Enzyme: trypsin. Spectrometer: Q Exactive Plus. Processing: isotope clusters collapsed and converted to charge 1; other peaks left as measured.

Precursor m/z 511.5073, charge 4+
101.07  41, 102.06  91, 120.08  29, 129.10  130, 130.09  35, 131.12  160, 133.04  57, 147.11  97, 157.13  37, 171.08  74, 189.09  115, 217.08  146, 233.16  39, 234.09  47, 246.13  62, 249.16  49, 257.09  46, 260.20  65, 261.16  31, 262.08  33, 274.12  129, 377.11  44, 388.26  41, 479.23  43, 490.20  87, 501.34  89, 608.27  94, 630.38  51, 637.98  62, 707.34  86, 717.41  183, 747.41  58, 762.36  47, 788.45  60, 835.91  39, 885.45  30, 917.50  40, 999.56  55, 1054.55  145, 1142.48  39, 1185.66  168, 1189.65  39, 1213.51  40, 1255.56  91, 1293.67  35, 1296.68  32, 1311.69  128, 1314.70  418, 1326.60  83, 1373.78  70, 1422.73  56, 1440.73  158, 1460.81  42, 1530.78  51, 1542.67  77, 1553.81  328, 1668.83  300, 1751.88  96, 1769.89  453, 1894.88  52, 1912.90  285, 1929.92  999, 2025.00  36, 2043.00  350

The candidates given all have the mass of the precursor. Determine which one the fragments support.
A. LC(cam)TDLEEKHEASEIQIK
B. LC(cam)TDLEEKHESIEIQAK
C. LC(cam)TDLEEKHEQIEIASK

A fits best.

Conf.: 0.99
Peak assignments:
mz,ion
147.11,y1
260.20,y2
388.26,y3
501.34,y4
630.38,y5
717.41,y6
788.45,y7
917.50,y8
1054.55,y9
1311.69,y11
1440.73,y12
1553.81,y13
1668.83,y14
1769.89,y15
885.45,y15++
1929.92,y16
274.12,b2
490.20,b4
1255.56,b10
1326.60,b11
1542.67,b13
129.10,y1-H2O
130.09,y1-NH3
1293.67,y11-H2O
1422.73,y12-H2O
1751.88,y15-H2O
1912.90,y16-NH3
246.13,a2
2043.00,parent
189.09,internal TD-CO
217.08,internal TD
234.09,internal C(cam)T-CO
262.08,internal C(cam)T
377.11,internal C(cam)TD
101.07,immonium Q
102.06,immonium E
133.04,immonium C(cam)